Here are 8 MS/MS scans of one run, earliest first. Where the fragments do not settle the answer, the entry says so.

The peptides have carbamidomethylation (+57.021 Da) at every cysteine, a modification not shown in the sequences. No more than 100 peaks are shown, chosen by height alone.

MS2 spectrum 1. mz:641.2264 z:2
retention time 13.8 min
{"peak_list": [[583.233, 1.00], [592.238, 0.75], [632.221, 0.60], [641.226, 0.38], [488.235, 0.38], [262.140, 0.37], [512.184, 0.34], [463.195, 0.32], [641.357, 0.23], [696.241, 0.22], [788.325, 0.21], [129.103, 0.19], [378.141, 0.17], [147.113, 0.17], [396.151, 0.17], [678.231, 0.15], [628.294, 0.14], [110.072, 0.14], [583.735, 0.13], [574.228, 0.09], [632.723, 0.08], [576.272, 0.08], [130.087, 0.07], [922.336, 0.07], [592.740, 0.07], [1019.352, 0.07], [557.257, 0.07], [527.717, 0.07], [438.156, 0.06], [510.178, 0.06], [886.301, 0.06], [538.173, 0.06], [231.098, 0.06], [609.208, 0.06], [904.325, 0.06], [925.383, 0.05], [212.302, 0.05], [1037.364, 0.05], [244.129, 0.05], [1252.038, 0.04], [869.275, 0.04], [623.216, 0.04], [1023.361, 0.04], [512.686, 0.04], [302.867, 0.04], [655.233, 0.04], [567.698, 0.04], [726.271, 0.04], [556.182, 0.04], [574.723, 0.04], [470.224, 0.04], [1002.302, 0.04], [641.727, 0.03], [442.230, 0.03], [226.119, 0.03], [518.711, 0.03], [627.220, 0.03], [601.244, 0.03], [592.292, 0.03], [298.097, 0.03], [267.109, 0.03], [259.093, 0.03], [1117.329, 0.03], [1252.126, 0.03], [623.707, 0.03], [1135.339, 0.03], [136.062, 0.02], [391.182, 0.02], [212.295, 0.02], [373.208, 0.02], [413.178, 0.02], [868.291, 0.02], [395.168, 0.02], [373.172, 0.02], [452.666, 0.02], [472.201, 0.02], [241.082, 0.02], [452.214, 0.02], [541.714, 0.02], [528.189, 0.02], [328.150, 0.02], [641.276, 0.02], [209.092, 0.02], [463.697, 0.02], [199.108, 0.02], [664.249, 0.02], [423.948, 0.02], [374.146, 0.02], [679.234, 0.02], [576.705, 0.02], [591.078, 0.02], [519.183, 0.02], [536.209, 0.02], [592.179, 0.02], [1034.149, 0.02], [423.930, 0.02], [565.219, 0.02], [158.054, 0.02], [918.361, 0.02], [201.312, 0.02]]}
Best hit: EEHCAS(+79.97)PEDK (almost certain, 99%)
Protein: Microtubule-associated protein 1B (MAP1B, P46821) | Protein's organism: Homo sapiens | Precursor neutral mass: 1280.438 Da | Residues the ladder does not order: none
Fragment annotation: [(147.113, "y_1 +K"), (262.140, "y_2 +D"), (391.182, "y_3 +E"), (488.235, "y_4 +P"), (655.233, "y_5 +S(+79.97)"), (726.271, "y_6 +A"), (886.301, "y_7 +C"), (1023.361, "y_8 +H"), (512.184, "y_8++"), (576.705, "y_9++ +E"), (259.093, "b_2 +EE"), (396.151, "b_3 +H"), (556.182, "b_4 +C"), (627.220, "b_5 +A"), (1135.339, "b_9"), (129.103, "y_1-H2O"), (130.087, "y_1-NH3"), (244.129, "y_2-H2O"), (373.172, "y_3-H2O"), (470.224, "y_4-H2O"), (557.257, "y_5-H3PO4"), (628.294, "y_6-H3PO4"), (788.325, "y_7-H3PO4"), (868.291, "y_7-H2O"), (869.275, "y_7-NH3"), (925.383, "y_8-H3PO4"), (463.195, "y_8-H3PO4++"), (527.717, "y_9-H3PO4++"), (567.698, "y_9-H2O++"), (241.082, "b_2-H2O"), (378.141, "b_3-H2O"), (538.173, "b_4-H2O"), (609.208, "b_5-H2O"), (696.241, "b_6-H3PO4"), (922.336, "b_8-H3PO4"), (1002.302, "b_8-H2O"), (1037.364, "b_9-H3PO4"), (1117.329, "b_9-H2O"), (519.183, "b_9-H3PO4++"), (231.098, "a_2"), (528.189, "a_4"), (592.238, "precursor-H3PO4++"), (632.221, "precursor-H2O++"), (641.226, "precursor++"), (267.109, "internal EH"), (298.097, "internal HC"), (110.072, "imm. H"), (463.697, "y_8-H3PO4++ 13C"), (512.686, "y_8++ 13C"), (592.740, "precursor-H3PO4++ 13C"), (632.723, "precursor-H2O++ 13C"), (641.727, "precursor++ 13C")]

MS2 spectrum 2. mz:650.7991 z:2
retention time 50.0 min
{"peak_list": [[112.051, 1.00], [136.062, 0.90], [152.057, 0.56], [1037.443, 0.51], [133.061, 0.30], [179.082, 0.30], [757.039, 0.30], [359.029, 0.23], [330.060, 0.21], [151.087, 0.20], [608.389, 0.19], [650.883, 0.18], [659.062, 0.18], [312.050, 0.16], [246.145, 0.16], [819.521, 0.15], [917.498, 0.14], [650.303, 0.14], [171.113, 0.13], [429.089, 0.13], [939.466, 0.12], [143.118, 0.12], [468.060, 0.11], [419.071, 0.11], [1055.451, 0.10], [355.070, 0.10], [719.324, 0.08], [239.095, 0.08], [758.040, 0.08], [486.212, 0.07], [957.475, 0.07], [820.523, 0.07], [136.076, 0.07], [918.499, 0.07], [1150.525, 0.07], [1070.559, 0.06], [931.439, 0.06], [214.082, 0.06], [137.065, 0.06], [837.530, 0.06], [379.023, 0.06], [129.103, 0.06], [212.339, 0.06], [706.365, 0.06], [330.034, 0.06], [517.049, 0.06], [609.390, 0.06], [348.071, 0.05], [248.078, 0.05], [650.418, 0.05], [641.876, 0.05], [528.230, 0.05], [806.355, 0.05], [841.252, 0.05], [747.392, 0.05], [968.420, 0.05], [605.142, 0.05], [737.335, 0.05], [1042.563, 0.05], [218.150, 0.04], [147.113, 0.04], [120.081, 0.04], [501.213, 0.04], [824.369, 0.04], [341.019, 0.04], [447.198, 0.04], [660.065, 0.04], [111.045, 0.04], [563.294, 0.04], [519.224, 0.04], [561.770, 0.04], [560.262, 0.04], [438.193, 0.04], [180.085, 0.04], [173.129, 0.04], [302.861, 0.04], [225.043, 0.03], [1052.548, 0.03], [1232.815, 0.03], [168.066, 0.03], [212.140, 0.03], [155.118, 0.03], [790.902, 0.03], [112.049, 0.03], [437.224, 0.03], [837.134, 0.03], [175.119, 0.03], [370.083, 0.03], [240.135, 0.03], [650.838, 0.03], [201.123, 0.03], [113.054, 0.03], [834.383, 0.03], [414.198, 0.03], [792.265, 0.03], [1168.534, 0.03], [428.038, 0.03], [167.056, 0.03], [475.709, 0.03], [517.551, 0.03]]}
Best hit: RLS(+79.97)NVSSSGSIN (about even, 50%); alternatively RLSNVS(+79.97)SSGSIN (less likely, 25%)
The doubt is over which residue is modified.
Precursor neutral mass: 1299.584 Da
Fragment annotation (top candidate): [(133.061, "y_1 +N"), (246.145, "y_2 +I"), (737.335, "b_6"), (824.369, "b_7 +S"), (968.420, "b_9 +SG"), (1055.451, "b_10 +S"), (528.230, "b_10++"), (1168.534, "b_11 +I"), (719.324, "b_6-H2O"), (806.355, "b_7-H2O"), (447.198, "b_8-H2O++"), (475.709, "b_9-H2O++"), (957.475, "b_10-H3PO4"), (1037.443, "b_10-H2O"), (519.224, "b_10-H2O++"), (1070.559, "b_11-H3PO4"), (1150.525, "b_11-H2O")]

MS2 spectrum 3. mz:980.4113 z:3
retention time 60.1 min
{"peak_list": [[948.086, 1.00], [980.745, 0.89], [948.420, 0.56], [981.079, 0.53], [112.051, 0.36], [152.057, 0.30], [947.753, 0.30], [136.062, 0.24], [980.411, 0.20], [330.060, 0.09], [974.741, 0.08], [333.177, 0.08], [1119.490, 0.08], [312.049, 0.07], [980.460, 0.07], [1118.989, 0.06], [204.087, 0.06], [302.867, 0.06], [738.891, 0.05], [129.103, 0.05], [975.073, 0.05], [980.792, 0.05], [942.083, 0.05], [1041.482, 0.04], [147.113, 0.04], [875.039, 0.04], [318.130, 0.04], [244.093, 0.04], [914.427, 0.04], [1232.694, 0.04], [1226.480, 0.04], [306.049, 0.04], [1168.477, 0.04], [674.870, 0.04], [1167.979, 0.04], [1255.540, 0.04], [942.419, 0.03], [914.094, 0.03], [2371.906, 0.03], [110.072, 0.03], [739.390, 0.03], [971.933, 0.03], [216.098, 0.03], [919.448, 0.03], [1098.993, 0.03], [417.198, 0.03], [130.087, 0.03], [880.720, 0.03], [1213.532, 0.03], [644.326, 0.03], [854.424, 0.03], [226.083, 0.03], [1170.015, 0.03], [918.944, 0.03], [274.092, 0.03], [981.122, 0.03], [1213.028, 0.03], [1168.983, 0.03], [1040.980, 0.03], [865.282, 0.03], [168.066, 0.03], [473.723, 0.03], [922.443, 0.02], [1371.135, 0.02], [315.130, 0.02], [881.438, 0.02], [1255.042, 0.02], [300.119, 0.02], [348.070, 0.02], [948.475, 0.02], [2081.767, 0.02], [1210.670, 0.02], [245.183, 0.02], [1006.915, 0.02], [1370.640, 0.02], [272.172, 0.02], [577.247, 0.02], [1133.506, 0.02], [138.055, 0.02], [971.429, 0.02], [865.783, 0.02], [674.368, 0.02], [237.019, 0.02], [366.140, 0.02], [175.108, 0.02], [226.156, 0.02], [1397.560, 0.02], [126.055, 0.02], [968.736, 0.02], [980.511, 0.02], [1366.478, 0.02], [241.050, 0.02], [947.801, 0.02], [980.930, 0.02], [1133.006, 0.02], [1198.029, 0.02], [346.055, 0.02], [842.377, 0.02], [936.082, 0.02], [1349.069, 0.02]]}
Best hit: TTDVSTPKPAVIHECAEEDDS(+79.97)EN(+0.98)GEK (highly likely, 90%)
Protein: Ankyrin-2 (ANK2, Q01484) | Protein's organism: Homo sapiens | Precursor neutral mass: 2938.212 Da | Residues the ladder does not order: T1-D3, S5-T6, P7-I12, C15-A16, E18-D19, D20-S21, E22-N23, G24-E25
Fragment annotation: [(147.113, "y_1 +K"), (333.177, "y_3 +GE"), (577.247, "y_5 +EN(+0.98)"), (865.282, "y_14++"), (1167.979, "y_20++"), (318.130, "b_3 +TTD"), (417.198, "b_4 +V"), (1210.670, "b_12"), (674.368, "b_13++ +H"), (738.891, "b_14++ +E"), (854.424, "b_16++ +CA"), (918.944, "b_17++ +E"), (1040.980, "b_19++ +ED"), (129.103, "y_1-H2O"), (130.087, "y_1-NH3"), (1118.989, "y_20-H3PO4++"), (1213.028, "y_22-H3PO4++"), (300.119, "b_3-H2O"), (1133.006, "b_21-H3PO4++"), (1255.042, "b_23-H3PO4++"), (175.108, "a_2"), (947.753, "precursor-H3PO4+++"), (974.741, "precursor-NH3+++"), (980.411, "precursor+++"), (110.072, "imm. H"), (739.390, "b_14++ 13C"), (865.783, "y_14++ 13C"), (919.448, "b_17++ 13C"), (975.073, "precursor-NH3+++ 13C"), (1041.482, "b_19++ 13C"), (1119.490, "y_20-H3PO4++ 13C"), (1133.506, "b_21-H3PO4++ 13C"), (1168.477, "y_20++ 13C"), (1168.983, "y_20++ 13C2"), (1213.532, "y_22-H3PO4++ 13C"), (1255.540, "b_23-H3PO4++ 13C")]

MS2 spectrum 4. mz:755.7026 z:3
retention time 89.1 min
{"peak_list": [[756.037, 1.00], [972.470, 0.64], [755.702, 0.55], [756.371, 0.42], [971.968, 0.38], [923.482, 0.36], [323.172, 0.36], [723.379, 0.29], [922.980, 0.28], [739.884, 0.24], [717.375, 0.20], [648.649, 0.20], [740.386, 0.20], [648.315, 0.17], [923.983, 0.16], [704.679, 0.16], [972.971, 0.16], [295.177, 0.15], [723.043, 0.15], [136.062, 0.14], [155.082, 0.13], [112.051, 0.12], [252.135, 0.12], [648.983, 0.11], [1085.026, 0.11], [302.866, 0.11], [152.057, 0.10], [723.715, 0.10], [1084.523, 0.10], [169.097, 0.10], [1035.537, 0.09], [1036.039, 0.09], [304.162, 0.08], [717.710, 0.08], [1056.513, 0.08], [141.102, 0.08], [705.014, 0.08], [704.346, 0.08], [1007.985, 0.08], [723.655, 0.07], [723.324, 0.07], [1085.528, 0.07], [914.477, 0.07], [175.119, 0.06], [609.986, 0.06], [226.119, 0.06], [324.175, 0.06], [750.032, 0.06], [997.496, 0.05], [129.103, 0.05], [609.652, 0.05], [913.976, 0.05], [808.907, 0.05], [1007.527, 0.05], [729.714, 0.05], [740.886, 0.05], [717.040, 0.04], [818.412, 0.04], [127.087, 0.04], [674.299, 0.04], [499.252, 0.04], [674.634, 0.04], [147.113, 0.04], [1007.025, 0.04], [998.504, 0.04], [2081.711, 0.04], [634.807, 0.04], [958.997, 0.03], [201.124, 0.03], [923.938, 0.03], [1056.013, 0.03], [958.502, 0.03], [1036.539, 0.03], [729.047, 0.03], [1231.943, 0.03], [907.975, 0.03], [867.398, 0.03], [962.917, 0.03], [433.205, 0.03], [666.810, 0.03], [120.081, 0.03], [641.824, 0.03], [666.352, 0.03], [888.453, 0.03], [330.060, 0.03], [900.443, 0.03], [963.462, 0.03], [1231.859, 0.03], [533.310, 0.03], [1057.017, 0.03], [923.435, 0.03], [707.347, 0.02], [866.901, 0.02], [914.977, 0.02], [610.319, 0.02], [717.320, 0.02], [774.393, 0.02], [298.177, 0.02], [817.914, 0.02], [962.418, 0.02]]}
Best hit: PGPAPLSS(+79.97)PVREPPQLEEER (highly likely, 95%)
Protein: Transmembrane protein 163 (TMEM163, Q8TC26) | Protein's organism: Homo sapiens | Precursor neutral mass: 2264.086 Da | Residues the ladder does not order: S7-S8, P9-V10, R11-E12, P14-E17
Fragment annotation: [(175.119, "y_1 +R"), (304.162, "y_2 +E"), (433.205, "y_3 +E"), (900.443, "y_7"), (997.496, "y_8 +P"), (499.252, "y_8++"), (641.824, "y_10++ +RE"), (739.884, "y_12++ +PV"), (866.901, "y_14++ +SS(+79.97)"), (923.435, "y_15++ +L"), (971.968, "y_16++ +P"), (1056.013, "y_18++ +PA"), (704.346, "y_18+++"), (1084.523, "y_19++ +G"), (155.082, "b_2 +PG"), (252.135, "b_3 +P"), (323.172, "b_4 +A"), (533.310, "b_6 +PL"), (634.807, "b_12++"), (774.393, "y_13-H3PO4++"), (817.914, "y_14-H3PO4++"), (922.980, "y_16-H3PO4++"), (963.462, "y_16-NH3++"), (958.502, "y_17-H3PO4++"), (1007.025, "y_18-H3PO4++"), (1035.537, "y_19-H3PO4++"), (972.470, "b_18-H2O++"), (127.087, "a_2"), (295.177, "a_4"), (723.043, "precursor-H3PO4+++"), (750.032, "precursor-NH3+++"), (755.702, "precursor+++"), (141.102, "internal PA-CO"), (169.097, "internal PA"), (201.124, "internal LS"), (226.119, "internal PQ"), (298.177, "internal PLS"), (324.175, "b_4 13C"), (704.679, "y_18+++ 13C"), (705.014, "y_18+++ 13C2"), (723.379, "precursor-H3PO4+++ 13C"), (723.715, "precursor-H3PO4+++ 13C2"), (740.386, "y_12++ 13C"), (740.886, "y_12++ 13C2"), (756.037, "precursor+++ 13C"), (756.371, "precursor+++ 13C2"), (818.412, "y_14-H3PO4++ 13C"), (867.398, "y_14++ 13C"), (923.482, "y_16-H3PO4++ 13C"), (923.938, "y_15++ 13C"), (923.983, "y_16-H3PO4++ 13C2"), (958.997, "y_17-H3PO4++ 13C"), (972.971, "b_18-H2O++ 13C"), (998.504, "y_8 13C"), (1007.527, "y_18-H3PO4++ 13C"), (1036.039, "y_19-H3PO4++ 13C"), (1036.539, "y_19-H3PO4++ 13C2"), (1085.026, "y_19++ 13C"), (1085.528, "y_19++ 13C2")]

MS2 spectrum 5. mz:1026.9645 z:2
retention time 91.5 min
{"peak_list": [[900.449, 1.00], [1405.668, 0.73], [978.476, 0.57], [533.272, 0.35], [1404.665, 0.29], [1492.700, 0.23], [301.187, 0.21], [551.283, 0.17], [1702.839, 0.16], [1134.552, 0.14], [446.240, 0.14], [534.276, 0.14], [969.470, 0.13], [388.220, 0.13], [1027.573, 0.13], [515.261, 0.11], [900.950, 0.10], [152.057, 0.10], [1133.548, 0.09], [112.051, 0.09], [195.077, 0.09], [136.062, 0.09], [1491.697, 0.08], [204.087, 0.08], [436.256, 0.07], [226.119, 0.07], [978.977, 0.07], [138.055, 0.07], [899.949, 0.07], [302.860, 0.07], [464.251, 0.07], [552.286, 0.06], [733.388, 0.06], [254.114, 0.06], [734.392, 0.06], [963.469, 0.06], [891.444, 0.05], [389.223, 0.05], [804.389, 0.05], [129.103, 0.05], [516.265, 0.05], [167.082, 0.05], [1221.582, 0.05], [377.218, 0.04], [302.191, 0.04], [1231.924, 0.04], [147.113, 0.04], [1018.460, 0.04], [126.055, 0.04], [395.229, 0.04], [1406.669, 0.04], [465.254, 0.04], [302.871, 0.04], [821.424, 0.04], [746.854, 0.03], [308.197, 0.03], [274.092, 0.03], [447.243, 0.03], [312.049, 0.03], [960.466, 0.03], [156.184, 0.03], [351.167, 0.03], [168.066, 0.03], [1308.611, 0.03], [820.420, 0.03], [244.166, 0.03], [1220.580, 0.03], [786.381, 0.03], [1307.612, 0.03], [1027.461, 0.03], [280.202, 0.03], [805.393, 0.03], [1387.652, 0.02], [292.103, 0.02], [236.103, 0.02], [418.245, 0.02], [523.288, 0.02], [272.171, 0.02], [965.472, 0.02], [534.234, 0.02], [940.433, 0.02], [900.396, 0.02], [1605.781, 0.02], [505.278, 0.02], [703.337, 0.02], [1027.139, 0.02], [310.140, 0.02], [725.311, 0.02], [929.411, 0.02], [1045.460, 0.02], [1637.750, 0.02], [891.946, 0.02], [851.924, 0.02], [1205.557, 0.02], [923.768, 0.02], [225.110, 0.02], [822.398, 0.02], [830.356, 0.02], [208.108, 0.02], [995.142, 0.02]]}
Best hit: S(+79.97)SPPLSPSSPSESPTFSPGK (more likely than not, 80%); alternatively SS(+79.97)PPLSPSSPSESPTFSPGK (less likely, 20%)
The doubt is over which residue is modified.
Protein: Protein bassoon (BSN, Q9UPA5) | Protein's organism: Homo sapiens | Precursor neutral mass: 2051.914 Da
Fragment annotation (top candidate): [(147.113, "y_1 +K"), (301.187, "y_3 +PG"), (388.220, "y_4 +S"), (733.388, "y_7 +PTF"), (820.420, "y_8 +S"), (1133.548, "y_11 +PSE"), (1220.580, "y_12 +S"), (1307.612, "y_13 +S"), (1404.665, "y_14 +P"), (1491.697, "y_15 +S"), (899.949, "y_18++ +PPL"), (129.103, "y_1-H2O"), (254.114, "b_3-H3PO4"), (351.167, "b_4-H3PO4"), (464.251, "b_5-H3PO4"), (551.283, "b_6-H3PO4"), (822.398, "b_9-H3PO4"), (308.197, "internal PPL"), (395.229, "internal SPPL"), (302.191, "y_3 13C"), (389.223, "y_4 13C"), (465.254, "b_5-H3PO4 13C"), (552.286, "b_6-H3PO4 13C"), (1308.611, "y_13 13C")]

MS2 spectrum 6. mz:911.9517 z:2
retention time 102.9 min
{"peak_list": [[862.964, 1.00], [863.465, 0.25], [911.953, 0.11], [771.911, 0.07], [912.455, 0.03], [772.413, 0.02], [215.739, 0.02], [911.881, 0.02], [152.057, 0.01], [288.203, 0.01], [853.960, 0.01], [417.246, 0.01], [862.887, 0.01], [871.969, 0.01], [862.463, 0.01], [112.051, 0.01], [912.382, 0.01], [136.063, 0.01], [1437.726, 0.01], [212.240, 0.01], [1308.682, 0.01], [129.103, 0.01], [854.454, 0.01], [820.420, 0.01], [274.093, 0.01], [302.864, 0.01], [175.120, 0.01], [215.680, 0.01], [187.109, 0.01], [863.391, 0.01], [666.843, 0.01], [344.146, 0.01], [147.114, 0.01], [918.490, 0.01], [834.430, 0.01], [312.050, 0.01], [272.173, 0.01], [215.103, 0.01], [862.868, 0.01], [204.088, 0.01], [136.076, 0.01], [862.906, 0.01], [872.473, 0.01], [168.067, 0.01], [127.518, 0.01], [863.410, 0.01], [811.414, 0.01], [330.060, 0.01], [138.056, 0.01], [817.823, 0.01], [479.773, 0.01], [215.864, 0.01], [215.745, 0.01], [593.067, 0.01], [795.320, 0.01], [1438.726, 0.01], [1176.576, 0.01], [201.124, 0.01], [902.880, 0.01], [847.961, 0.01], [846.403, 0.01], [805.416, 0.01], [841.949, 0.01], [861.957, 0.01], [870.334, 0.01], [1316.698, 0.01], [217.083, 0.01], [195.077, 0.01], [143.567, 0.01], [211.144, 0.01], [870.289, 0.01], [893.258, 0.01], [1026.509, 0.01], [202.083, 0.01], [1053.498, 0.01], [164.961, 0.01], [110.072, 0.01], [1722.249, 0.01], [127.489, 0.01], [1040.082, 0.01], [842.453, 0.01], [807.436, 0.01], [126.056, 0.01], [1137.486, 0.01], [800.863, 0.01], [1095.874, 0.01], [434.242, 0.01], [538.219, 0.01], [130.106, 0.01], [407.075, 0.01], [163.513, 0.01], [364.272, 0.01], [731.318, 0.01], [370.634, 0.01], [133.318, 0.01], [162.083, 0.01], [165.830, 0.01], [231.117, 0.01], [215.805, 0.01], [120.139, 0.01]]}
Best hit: LS(+79.97)PIREELVSSDELR (about even, 60%)
Precursor neutral mass: 1821.889 Da
Fragment annotation: [(175.120, "y_1 +R"), (288.203, "y_2 +L"), (417.246, "y_3 +E"), (805.416, "y_7"), (918.490, "y_8 +L"), (1176.576, "y_10 +EE"), (666.843, "y_11++ +R"), (771.911, "y_13++ +PI"), (846.403, "y_14-H2O++"), (807.436, "b_7-H3PO4"), (1308.682, "b_12-H3PO4"), (1437.726, "b_13-H3PO4"), (862.964, "precursor-H3PO4++"), (911.953, "precursor++"), (187.109, "internal VS"), (211.144, "internal PI"), (772.413, "y_13++ 13C"), (863.465, "precursor-H3PO4++ 13C"), (912.455, "precursor++ 13C"), (1438.726, "b_13-H3PO4 13C")]

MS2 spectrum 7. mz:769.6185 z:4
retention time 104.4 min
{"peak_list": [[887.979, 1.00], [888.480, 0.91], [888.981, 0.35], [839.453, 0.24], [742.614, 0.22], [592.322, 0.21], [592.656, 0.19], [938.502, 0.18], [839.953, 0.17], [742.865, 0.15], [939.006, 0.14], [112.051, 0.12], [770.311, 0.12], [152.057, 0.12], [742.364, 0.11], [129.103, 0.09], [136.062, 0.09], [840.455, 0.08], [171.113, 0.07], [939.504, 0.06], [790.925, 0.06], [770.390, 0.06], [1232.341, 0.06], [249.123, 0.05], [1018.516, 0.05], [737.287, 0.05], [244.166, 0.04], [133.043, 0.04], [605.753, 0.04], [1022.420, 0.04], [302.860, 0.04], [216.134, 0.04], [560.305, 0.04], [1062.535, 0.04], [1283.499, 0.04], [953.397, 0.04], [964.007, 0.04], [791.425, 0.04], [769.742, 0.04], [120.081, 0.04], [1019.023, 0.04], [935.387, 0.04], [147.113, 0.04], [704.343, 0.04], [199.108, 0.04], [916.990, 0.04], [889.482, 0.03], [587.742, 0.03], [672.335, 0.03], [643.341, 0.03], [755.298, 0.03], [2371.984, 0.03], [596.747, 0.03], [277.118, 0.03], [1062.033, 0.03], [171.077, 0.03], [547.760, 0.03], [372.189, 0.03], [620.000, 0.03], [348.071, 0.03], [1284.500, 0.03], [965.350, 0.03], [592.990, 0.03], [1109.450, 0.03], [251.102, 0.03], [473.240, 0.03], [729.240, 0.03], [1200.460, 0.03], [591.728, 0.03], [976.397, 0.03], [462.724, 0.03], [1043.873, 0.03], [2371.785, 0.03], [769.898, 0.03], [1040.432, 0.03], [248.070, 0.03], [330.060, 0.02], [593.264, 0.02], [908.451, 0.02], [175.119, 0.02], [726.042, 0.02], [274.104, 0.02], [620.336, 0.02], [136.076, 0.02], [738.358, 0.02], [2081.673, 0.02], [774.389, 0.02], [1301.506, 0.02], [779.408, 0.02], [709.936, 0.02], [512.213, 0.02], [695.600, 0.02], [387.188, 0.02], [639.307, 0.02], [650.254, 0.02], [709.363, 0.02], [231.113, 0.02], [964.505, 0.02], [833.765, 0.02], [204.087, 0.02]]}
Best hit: SKSS(+79.97)PTSPTSCTPPPRPPVLEEWTSAAK (more likely than not, 65%); alternatively SKS(+79.97)SPTSPTSCTPPPRPPVLEEWTSAAK (less likely, 20%)
The doubt is over which residue is modified.
Protein: RAS guanyl-releasing protein 2 (RASGRP2, Q7LDG7) | Protein's organism: Homo sapiens | Precursor neutral mass: 3074.445 Da
Fragment annotation (top candidate): [(147.113, "y_1 +K"), (790.925, "y_14++"), (839.453, "y_15++ +P"), (887.979, "y_16++ +P"), (592.322, "y_16+++"), (938.502, "y_17++ +T"), (1018.516, "y_18++ +C"), (1062.033, "y_19++ +S"), (774.389, "y_21+++ +PT"), (216.134, "b_2 +SK"), (755.298, "b_7"), (953.397, "b_9 +PT"), (1040.432, "b_10 +S"), (1200.460, "b_11 +C"), (1301.506, "b_12 +T"), (129.103, "y_1-H2O"), (199.108, "b_2-NH3"), (372.189, "b_4-H3PO4"), (650.254, "b_6-H2O"), (737.287, "b_7-H2O"), (935.387, "b_9-H2O"), (1022.420, "b_10-H2O"), (591.728, "b_11-H2O++"), (1283.499, "b_12-H2O"), (248.070, "internal SC"), (387.188, "internal TSPT"), (133.043, "imm. C(cam)"), (592.656, "y_16+++ 13C"), (592.990, "y_16+++ 13C2"), (791.425, "y_14++ 13C"), (839.953, "y_15++ 13C"), (840.455, "y_15++ 13C2"), (888.480, "y_16++ 13C"), (888.981, "y_16++ 13C2"), (889.482, "y_16++ 13C3"), (939.006, "y_17++ 13C"), (939.504, "y_17++ 13C2"), (1019.023, "y_18++ 13C"), (1062.535, "y_19++ 13C"), (1284.500, "b_12-H2O 13C")]

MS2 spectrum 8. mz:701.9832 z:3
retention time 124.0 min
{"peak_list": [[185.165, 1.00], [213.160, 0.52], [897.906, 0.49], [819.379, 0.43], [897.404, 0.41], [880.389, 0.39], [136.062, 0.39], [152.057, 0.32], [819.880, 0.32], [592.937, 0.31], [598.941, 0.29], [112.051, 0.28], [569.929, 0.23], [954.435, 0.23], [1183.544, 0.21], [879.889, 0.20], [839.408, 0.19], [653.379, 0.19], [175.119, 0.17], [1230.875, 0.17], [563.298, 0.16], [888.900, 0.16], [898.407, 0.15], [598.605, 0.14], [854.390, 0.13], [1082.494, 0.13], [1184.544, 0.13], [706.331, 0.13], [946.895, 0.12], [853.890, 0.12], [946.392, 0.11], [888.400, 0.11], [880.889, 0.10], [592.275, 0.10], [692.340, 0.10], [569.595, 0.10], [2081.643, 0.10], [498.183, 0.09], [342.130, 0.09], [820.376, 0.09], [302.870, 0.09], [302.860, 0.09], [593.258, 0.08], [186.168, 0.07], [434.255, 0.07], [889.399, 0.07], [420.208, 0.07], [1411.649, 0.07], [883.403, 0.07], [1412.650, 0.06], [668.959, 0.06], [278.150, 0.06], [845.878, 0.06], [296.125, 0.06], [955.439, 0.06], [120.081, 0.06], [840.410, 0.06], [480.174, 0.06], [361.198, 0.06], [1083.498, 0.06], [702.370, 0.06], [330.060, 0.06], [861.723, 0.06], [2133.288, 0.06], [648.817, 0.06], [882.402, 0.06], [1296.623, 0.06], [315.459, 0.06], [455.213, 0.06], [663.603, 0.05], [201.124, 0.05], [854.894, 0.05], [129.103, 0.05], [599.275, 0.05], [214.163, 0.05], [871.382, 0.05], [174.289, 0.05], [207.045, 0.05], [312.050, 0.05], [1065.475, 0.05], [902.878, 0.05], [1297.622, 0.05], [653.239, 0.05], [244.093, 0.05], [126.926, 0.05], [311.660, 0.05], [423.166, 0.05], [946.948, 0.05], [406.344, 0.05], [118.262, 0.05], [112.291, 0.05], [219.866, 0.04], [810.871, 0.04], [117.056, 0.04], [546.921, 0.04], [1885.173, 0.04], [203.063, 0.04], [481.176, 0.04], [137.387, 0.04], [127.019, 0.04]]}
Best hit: VLSS(+79.97)PEDLTQDFEEMKR (almost certain, 99%)
Protein: Microtubule-associated protein 1A (MAP1A, P78559) | Protein's organism: Homo sapiens | Precursor neutral mass: 2102.928 Da | Residues the ladder does not order: P5-E6, M15-K16
Fragment annotation: [(175.119, "y_1 +R"), (434.255, "y_3 +MK"), (563.298, "y_4 +E"), (692.340, "y_5 +E"), (839.408, "y_6 +F"), (420.208, "y_6++"), (954.435, "y_7 +D"), (1082.494, "y_8 +Q"), (1183.544, "y_9 +T"), (592.275, "y_9++"), (1296.623, "y_10 +L"), (648.817, "y_10++"), (1411.649, "y_11 +D"), (706.331, "y_11++"), (819.379, "y_13++ +PE"), (902.878, "y_14++ +S(+79.97)"), (946.392, "y_15++ +S"), (668.959, "y_16+++ +L"), (213.160, "b_2 +VL"), (1065.475, "y_8-NH3"), (810.871, "y_13-NH3++"), (853.890, "y_14-H3PO4++"), (897.404, "y_15-H3PO4++"), (185.165, "a_2"), (201.124, "internal LS"), (244.093, "internal QD"), (342.130, "internal PED"), (455.213, "internal PEDL"), (120.081, "imm. F"), (186.168, "a_2 13C"), (214.163, "b_2 13C"), (819.880, "y_13++ 13C"), (820.376, "y_13++ 13C2"), (840.410, "y_6 13C"), (854.390, "y_14-H3PO4++ 13C"), (854.894, "y_14-H3PO4++ 13C2"), (897.906, "y_15-H3PO4++ 13C"), (898.407, "y_15-H3PO4++ 13C2"), (946.895, "y_15++ 13C"), (955.439, "y_7 13C"), (1083.498, "y_8 13C"), (1184.544, "y_9 13C"), (1297.622, "y_10 13C"), (1412.650, "y_11 13C")]

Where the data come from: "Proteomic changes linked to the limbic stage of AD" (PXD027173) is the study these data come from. Species of origin: Homo sapiens. Conditions of this sample: material: brain tissue, entorhinal cortex; clinical group: Alzheimer's disease (Braak stage III-IV); extract: Fe(III)-IMAC phosphopeptide enrichment. The proteins were cleaved with trypsin. Spectra were acquired by HCD fragmentation; the instrument was Q Exactive HF.